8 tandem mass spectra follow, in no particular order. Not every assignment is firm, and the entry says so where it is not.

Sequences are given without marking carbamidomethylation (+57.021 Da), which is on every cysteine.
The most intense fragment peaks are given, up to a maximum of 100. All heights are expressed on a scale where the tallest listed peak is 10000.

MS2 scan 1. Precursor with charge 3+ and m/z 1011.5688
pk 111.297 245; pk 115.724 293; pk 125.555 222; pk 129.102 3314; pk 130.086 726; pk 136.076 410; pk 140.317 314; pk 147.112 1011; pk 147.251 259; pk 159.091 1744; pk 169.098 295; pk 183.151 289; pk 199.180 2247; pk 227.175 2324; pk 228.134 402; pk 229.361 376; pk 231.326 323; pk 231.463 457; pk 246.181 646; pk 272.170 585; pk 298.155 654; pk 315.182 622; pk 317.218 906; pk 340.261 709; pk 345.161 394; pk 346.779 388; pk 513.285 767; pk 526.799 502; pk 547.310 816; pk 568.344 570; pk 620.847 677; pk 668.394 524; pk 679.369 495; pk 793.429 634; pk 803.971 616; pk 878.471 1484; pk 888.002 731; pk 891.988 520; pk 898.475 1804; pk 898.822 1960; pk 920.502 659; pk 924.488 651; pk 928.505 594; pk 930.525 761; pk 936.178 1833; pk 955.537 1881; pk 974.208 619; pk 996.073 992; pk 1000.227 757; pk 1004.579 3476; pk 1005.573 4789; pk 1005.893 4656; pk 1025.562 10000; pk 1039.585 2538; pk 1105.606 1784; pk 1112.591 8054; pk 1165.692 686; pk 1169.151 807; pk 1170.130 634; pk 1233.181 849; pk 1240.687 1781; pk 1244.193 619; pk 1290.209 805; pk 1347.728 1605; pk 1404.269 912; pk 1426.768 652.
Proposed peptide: LLLNNGAKMPILGLGTWKSPPGQVTEAVK
ID confidence: 99%
Peak annotations: 129.10 = y1-18; 130.09 = y1-17; 147.11 = y1; 159.09 = imm W; 199.18 = a2; 227.18 = b2; 228.13 = int LN; 246.18 = y2; 315.18 = y6-17(2+); 317.22 = y3; 340.26 = b3; 513.29 = y10(2+); 526.80 = b10(2+); 547.31 = y5; 568.34 = b5; 620.85 = y12(2+); 668.39 = b13(2+); 803.97 = b16(2+); 888.00 = b17-18(2+); 928.51 = y9; 936.18 = y27(3+); 955.54 = b9; 1004.58 = b19(2+); 1005.57 = prec-18(3+); 1005.89 = prec-17(3+); 1025.56 = y10; 1039.59 = y20(2+); 1112.59 = y11; 1169.15 = y22(2+); 1233.18 = y24(2+); 1240.69 = y12; 1290.21 = y25(2+); 1426.77 = y13

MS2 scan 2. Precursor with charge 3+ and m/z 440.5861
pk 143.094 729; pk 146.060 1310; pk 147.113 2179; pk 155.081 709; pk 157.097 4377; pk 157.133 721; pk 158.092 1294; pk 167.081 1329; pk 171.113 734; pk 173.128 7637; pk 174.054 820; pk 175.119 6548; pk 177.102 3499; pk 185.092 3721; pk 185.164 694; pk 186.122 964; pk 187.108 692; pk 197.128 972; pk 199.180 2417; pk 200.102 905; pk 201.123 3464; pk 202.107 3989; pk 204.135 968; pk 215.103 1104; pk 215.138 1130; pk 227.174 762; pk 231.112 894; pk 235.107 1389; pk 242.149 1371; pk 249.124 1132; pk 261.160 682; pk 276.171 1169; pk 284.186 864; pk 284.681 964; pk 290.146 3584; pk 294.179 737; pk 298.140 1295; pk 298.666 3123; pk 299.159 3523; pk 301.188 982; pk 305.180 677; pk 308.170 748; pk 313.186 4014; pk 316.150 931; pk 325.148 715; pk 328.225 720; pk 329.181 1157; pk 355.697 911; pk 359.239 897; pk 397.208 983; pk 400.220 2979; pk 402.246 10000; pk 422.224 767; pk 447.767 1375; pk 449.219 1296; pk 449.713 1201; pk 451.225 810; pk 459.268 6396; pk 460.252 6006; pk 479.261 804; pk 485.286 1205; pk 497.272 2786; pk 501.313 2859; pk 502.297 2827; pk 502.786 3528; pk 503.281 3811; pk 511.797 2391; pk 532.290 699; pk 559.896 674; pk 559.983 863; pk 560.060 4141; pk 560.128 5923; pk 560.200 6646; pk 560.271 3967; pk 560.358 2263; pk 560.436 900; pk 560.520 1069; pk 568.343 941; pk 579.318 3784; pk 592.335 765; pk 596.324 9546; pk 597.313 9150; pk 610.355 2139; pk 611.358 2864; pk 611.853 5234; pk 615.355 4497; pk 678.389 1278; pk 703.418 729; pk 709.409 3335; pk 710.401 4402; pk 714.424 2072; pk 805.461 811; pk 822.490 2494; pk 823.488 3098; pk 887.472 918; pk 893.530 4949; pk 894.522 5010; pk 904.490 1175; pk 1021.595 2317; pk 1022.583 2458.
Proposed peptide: PSIQALIHGLN(deam)R
ID confidence: 99%
Peak annotations: 157.10 = a2; 158.09 = y1-17; 167.08 = b2-18; 175.12 = y1; 185.09 = b2; 290.15 = y2; 299.16 = y5(2+); 313.19 = int IQA; 329.18 = int SIQ; 355.70 = y6(2+); 400.22 = int SIQA; 447.77 = y8(2+); 459.27 = b9(2+); 460.25 = y4; 479.26 = b5-18; 497.27 = b5; 503.28 = y9-17(2+); 511.80 = y9(2+); 568.34 = y10(2+); 592.34 = b6-18; 597.31 = y5; 610.36 = b6; 611.85 = y11(2+); 710.40 = y6; 823.49 = y7; 894.52 = y8; 1022.58 = y9

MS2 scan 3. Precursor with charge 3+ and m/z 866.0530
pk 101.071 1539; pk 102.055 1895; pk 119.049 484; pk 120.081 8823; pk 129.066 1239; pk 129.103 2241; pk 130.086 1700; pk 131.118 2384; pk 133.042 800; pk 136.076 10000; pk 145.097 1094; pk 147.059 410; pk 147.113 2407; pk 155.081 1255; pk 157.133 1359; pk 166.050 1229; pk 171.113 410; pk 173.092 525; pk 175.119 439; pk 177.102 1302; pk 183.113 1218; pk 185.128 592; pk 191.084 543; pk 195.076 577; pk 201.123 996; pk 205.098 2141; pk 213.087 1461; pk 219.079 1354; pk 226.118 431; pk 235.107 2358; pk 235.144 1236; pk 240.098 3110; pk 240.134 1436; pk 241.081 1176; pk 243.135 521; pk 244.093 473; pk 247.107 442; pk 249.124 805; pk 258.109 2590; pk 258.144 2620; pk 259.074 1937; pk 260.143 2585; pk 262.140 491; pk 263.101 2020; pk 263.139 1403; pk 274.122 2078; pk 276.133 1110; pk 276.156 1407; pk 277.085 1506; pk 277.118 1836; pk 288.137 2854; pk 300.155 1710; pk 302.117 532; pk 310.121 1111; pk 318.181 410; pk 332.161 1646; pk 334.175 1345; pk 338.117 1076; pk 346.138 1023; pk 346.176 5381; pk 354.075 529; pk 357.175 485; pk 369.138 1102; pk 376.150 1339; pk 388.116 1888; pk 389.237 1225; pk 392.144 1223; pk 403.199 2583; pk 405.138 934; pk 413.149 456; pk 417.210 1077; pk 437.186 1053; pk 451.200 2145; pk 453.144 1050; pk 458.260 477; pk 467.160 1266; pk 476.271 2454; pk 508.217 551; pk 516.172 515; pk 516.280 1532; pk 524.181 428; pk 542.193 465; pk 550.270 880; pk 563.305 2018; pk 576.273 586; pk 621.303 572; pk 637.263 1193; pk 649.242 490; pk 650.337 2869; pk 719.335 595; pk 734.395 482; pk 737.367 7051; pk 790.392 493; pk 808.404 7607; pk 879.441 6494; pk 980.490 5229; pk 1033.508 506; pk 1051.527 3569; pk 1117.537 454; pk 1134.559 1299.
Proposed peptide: LCYVALDFEQEM(ox)AMAASSSSLEK
ID confidence: 50%
Close rivals: LCYVALDFEQEMAM(ox)AASSSSLEK, probability 40%
The peaks do not settle the modification site.
Peak annotations (best match): 101.07 = imm Q; 102.06 = imm E; 120.08 = imm F; 129.10 = y1-18; 130.09 = y1-17; 133.04 = imm C(cam); 136.08 = imm Y; 147.11 = y1; 258.14 = y2-18; 274.12 = b2; 276.16 = y2; 300.16 = int ALD; 334.18 = int YVA; 389.24 = y3; 392.14 = int DFE; 437.19 = b3; 458.26 = y4-18; 476.27 = y4; 563.31 = y5; 650.34 = y6; 737.37 = y7; 790.39 = y8-18; 808.40 = y8; 879.44 = y9

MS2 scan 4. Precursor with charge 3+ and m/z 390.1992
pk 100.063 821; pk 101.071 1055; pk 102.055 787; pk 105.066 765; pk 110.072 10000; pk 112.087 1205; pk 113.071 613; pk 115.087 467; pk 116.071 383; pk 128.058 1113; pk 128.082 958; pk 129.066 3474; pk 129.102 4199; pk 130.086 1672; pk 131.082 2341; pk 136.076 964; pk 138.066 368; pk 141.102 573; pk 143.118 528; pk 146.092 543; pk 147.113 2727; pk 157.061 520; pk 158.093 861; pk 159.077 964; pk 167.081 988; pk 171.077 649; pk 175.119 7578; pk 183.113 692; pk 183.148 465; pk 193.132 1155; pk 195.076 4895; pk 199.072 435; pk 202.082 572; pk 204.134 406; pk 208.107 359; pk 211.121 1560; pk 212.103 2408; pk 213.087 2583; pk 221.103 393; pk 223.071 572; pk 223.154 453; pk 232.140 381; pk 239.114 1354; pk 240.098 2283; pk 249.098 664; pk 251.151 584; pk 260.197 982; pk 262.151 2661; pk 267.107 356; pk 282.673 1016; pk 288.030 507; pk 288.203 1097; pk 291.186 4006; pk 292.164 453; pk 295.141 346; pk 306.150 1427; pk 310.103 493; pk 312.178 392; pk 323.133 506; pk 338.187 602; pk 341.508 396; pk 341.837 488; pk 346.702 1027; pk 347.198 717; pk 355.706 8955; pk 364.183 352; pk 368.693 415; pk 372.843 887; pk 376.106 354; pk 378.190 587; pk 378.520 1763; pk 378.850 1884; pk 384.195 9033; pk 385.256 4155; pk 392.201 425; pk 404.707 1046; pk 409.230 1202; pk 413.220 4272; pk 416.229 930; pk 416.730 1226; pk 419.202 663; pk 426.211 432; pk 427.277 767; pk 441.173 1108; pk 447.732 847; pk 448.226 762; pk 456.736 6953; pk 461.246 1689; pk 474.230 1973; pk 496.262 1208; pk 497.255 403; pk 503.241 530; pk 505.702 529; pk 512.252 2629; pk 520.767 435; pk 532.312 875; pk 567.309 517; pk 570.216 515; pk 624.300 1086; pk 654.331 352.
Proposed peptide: QQSN(deam)EHLRR
ID confidence: 99%
Peak annotations: 101.07 = a1; 102.06 = imm E; 110.07 = imm H; 112.09 = imm R-17; 158.09 = y1-17; 175.12 = y1; 223.15 = int HL-28; 239.11 = b2-18; 240.10 = b2-17; 249.10 = int EH-18; 251.15 = int HL; 267.11 = int EH; 282.67 = y4-17(2+); 291.19 = y4(2+); 346.70 = y5-18(2+); 355.71 = y5(2+); 384.20 = prec-18(3+); 404.71 = y6-17(2+); 413.22 = y6(2+); 427.28 = y3-17; 441.17 = b4-18; 447.73 = y7-18(2+); 448.23 = y7-17(2+); 456.74 = y7(2+); 512.25 = y8-17(2+); 520.77 = y8(2+); 570.22 = b5-18

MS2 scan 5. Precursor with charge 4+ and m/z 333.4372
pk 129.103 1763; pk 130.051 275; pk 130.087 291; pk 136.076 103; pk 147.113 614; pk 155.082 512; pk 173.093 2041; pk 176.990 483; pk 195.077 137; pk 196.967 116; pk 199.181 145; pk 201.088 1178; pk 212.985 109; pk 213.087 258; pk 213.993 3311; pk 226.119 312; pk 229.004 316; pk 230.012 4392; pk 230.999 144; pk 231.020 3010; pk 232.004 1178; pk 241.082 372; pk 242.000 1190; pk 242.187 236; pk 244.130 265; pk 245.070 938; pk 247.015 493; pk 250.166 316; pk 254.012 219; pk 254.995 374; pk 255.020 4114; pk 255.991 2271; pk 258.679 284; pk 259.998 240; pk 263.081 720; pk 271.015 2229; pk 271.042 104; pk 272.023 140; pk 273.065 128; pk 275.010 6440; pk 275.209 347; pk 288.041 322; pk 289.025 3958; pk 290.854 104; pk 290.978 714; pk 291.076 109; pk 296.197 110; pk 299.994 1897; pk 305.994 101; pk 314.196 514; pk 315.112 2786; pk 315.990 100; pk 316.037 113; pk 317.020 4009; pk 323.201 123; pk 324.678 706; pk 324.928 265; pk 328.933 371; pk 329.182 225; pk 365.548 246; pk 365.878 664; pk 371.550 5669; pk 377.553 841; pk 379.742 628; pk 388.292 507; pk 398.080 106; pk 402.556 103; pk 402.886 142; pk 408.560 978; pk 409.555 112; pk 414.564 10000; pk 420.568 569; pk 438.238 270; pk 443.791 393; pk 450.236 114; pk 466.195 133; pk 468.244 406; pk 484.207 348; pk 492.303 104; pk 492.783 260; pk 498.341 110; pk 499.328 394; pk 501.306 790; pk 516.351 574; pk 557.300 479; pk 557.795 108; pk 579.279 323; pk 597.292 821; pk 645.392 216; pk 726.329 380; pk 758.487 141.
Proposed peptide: AEEDKLEQIKK
ID confidence: 90%
Peak annotations: 129.10 = y1-18; 130.09 = y1-17; 147.11 = y1; 173.09 = a2; 201.09 = b2; 250.17 = y4-17(2+); 258.68 = y4(2+); 275.21 = y2; 296.20 = y7(3+); 314.20 = y5-18(2+); 323.20 = y5(2+); 328.93 = prec-18(4+); 329.18 = prec-17(4+); 377.55 = y9(3+); 379.74 = y6(2+); 388.29 = y3; 420.57 = y10(3+); 443.79 = y7(2+); 492.30 = y8-18(2+); 498.34 = y4-18; 499.33 = y4-17; 501.31 = y8(2+); 516.35 = y4; 645.39 = y5; 758.49 = y6

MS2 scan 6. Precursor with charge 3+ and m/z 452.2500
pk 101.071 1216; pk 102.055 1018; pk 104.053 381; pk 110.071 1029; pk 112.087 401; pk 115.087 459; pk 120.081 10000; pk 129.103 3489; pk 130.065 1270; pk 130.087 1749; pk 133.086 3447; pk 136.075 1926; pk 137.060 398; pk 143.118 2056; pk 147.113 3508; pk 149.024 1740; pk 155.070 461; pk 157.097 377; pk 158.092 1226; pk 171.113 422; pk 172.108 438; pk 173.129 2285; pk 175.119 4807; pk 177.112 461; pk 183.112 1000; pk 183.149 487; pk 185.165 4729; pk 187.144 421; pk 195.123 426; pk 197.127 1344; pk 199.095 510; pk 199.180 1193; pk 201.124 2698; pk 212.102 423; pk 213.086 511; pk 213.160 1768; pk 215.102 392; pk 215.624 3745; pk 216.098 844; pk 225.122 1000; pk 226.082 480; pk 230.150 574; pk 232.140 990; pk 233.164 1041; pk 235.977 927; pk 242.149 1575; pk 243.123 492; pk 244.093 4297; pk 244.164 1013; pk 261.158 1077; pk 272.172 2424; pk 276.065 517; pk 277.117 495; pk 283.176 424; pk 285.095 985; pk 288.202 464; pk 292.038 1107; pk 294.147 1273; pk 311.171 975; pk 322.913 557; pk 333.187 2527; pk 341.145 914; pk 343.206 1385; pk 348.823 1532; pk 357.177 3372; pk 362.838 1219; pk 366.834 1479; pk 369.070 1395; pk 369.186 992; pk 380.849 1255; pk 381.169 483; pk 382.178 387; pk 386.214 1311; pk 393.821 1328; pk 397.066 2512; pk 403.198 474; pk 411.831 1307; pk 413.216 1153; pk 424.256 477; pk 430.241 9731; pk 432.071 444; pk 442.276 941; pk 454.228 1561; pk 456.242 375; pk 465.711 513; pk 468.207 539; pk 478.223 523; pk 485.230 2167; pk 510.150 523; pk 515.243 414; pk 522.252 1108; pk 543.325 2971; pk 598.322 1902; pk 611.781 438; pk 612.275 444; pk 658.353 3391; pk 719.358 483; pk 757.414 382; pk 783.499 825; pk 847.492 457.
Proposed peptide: NELQLVDLPTGR
ID confidence: 99%
Peak annotations: 101.07 = imm Q; 102.06 = imm E; 112.09 = imm R-17; 158.09 = y1-17; 175.12 = y1; 215.62 = y4(2+); 216.10 = a2; 226.08 = b2-18; 232.14 = y2; 244.09 = b2; 333.19 = y3; 357.18 = b3; 413.22 = y4-17; 430.24 = y4; 456.24 = int QLVD; 468.21 = b4-17; 543.33 = y5; 598.32 = b5; 658.35 = y6; 757.41 = y7

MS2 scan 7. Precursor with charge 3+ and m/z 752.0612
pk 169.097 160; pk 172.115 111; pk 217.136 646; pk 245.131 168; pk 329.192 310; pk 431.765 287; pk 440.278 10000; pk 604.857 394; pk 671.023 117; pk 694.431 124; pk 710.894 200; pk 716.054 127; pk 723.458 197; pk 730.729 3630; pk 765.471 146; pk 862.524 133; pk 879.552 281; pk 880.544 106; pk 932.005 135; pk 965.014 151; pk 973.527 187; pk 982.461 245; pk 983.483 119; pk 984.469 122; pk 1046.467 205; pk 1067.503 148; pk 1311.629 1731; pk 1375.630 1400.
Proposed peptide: MIM(ox)ATNRPDTLDPALLRPGR
ID confidence: 85%
Peak annotations: 169.10 = int PA; 217.14 = a2; 245.13 = b2; 329.19 = y3; 431.77 = y8-17(2+); 440.28 = y8(2+); 604.86 = y11(2+); 694.43 = y6-17; 710.89 = y13(2+); 730.73 = prec-64(3+); 765.47 = y7-17; 862.52 = y8-17; 879.55 = y8; 932.01 = y17(2+); 1046.47 = b9; 1311.63 = b12-64; 1375.63 = b12

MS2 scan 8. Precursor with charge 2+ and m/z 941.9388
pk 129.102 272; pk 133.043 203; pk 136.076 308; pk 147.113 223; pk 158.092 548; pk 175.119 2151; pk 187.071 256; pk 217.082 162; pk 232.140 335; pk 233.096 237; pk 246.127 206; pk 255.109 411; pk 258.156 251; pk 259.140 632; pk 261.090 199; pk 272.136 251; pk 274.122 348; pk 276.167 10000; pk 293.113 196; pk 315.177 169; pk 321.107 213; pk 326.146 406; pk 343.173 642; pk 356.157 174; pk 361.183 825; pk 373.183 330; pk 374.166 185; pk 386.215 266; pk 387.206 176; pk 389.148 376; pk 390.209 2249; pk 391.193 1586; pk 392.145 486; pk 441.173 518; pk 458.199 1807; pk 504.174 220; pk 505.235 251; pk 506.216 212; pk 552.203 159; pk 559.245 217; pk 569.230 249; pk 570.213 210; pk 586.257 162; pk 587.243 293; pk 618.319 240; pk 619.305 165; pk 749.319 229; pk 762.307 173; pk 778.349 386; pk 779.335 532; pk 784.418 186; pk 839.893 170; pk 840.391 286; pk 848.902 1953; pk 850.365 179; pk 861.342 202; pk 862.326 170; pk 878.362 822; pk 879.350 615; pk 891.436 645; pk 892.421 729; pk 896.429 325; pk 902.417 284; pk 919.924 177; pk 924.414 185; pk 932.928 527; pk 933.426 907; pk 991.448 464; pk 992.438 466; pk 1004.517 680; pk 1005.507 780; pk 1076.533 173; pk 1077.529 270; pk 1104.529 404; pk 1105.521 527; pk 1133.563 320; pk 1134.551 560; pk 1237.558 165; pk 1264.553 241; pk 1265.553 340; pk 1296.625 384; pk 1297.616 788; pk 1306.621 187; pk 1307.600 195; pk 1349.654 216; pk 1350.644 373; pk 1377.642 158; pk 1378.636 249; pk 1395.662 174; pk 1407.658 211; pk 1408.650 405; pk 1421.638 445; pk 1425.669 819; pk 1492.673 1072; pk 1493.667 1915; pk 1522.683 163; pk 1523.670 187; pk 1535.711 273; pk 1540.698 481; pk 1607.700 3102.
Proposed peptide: ADRDQYELLCLDN(deam)TR
ID confidence: 99%
Peak annotations: 133.04 = imm C(cam); 136.08 = imm Y; 158.09 = y1-17; 175.12 = y1; 187.07 = b2; 217.08 = int N(deam)T; 246.13 = int LC-28; 258.16 = y2-18; 259.14 = y2-17; 272.14 = int DR; 274.12 = int LC; 276.17 = y2; 293.11 = int YE; 315.18 = a3; 326.15 = b3-17; 343.17 = b3; 373.18 = y3-18; 374.17 = y3-17; 387.21 = int LLC; 389.15 = int CLD; 391.19 = y3; 441.17 = b4-17; 458.20 = b4; 504.17 = int CLDN(deam); 506.22 = y4; 569.23 = b5-17; 586.26 = b5; 619.31 = y5; 749.32 = b6; 762.31 = y6-17; 779.34 = y6; 839.89 = y13-18(2+); 840.39 = y13-17(2+); 848.90 = y13(2+); 850.37 = a7; 861.34 = b7-17; 878.36 = b7; 892.42 = y7; 932.93 = prec-18(2+); 933.43 = prec-17(2+); 991.45 = b8; 1005.51 = y8; 1076.53 = a9; 1104.53 = b9; 1134.55 = y9; 1264.55 = b10; 1265.55 = b10 M+1; 1297.62 = y10; 1349.65 = a11; 1377.64 = b11; 1378.64 = b11 M+1; 1407.66 = y11-18; 1408.65 = y11-17; 1425.67 = y11; 1492.67 = b12; 1493.67 = b12 M+1; 1522.68 = y12-18; 1523.67 = y12-17; 1540.70 = y12; 1607.70 = b13

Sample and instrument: The biological material was derived from Homo sapiens. Cleavage enzyme: trypsin. The technique used to fragment the peptides was HCD.